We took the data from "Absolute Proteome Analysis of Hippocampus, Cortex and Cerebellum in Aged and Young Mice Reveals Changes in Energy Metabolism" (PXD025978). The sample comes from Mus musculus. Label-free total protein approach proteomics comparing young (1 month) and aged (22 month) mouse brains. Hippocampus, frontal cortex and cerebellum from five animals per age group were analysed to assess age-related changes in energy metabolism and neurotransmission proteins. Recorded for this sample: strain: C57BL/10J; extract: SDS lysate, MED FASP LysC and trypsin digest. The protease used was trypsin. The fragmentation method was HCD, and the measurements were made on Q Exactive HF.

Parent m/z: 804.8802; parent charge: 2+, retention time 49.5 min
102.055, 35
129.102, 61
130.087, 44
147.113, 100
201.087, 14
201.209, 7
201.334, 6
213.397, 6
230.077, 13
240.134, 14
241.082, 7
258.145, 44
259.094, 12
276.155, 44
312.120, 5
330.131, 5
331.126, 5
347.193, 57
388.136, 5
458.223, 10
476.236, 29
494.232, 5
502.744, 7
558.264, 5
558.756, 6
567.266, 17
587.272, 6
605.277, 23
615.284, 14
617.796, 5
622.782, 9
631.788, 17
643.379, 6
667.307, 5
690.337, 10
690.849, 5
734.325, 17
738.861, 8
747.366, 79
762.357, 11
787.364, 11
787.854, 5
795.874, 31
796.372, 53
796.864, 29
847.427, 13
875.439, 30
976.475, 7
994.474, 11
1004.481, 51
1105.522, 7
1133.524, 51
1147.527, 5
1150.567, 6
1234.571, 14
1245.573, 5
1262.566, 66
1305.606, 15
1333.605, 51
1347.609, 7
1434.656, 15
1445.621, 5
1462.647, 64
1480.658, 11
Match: DNTQRFLEEEAEK
Conf.: firm
Not ruled out: none in contention
PTMs: none; Theoretical neutral mass: 1607.7427 Da; Error: +1.9 ppm; Taxon: Mus musculus; Precursor neutral mass: 1607.746 Da; Stretches of unproven order: none
Peak annotations: 102.06 -> Imm-E, 129.10 -> y(1)-H2O, 130.09 -> y(1)-NH3, 147.11 -> y(1), 201.09 -> internal-EA, 230.08 -> b(2), 241.08 -> internal-EE-H2O, 258.15 -> y(2)-H2O, 259.09 -> internal-EE, 276.16 -> y(2), 312.12 -> internal-EEA-H2O, 330.13 -> internal-EEA, 331.13 -> b(3), 347.19 -> y(3), 388.14 -> internal-EEE, 458.22 -> y(4)-H2O, 476.24 -> y(4), 494.23 -> b(8)-NH3 2+, 502.74 -> b(8) 2+, 558.26 -> b(9)-H2O 2+, 558.76 -> b(9)-NH3 2+, 567.27 -> b(9) 2+, 587.27 -> y(5)-H2O, 605.28 -> y(5), 615.28 -> b(5), 622.78 -> b(10)-H2O 2+, 631.79 -> b(10) 2+, 667.31 -> b(11) 2+, 734.33 -> y(6), 747.37 -> y(12) 2+, 762.36 -> b(6), 795.87 -> parent-H2O 2+, 796.37 -> parent-NH3 2+, 875.44 -> b(7), 994.47 -> y(8), 1004.48 -> b(8), 1105.52 -> a(9), 1133.52 -> b(9), 1150.57 -> y(9), 1234.57 -> a(10), 1262.57 -> b(10), 1305.61 -> a(11), 1333.61 -> b(11), 1434.66 -> a(12), 1445.62 -> b(12)-NH3, 1462.65 -> b(12)